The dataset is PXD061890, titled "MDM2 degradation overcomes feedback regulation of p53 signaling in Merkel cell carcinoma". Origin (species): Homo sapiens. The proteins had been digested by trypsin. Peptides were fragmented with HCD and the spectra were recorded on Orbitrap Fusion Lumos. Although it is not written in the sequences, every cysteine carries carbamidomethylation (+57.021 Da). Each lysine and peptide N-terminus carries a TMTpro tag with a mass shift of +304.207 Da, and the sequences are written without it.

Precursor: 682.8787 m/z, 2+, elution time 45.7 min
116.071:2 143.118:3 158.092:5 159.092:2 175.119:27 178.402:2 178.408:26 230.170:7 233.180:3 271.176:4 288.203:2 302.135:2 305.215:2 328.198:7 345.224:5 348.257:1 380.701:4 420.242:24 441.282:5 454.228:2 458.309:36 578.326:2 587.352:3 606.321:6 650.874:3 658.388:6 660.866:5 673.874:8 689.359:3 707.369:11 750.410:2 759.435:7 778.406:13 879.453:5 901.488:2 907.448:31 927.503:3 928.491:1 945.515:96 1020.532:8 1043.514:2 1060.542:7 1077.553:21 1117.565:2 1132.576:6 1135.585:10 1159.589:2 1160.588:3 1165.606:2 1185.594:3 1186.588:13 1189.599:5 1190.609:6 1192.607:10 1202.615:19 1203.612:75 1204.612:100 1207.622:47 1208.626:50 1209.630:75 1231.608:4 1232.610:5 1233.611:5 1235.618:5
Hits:
- DWTAELGIR (99%)
Formula: C55[13C]7H98N14[15N]2O18
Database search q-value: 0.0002
Protein match: Ubiquitin-conjugating enzyme E2 S (UBE2S, Q16763)
Position in protein: 102-110
Order not fixed by the main ion series: none
Peak labels:
175.119,y1
288.203,y2
345.224,y3
458.309,y4
587.352,y5
658.388,y6
759.435,y7
945.515,y8
420.242,b1
606.321,b2
707.369,b3
778.406,b4
907.448,b5
1020.532,b6
1077.553,b7
158.092,y1-NH3
271.176,y2-NH3
328.198,y3-NH3
441.282,y4-NH3
927.503,y8-H2O
928.491,y8-NH3
689.359,b3-H2O
578.326,a2
750.410,a4
879.453,a5
673.874,prec-H2O^2
302.135,TAE internal
159.092,imm W
305.215,tag ion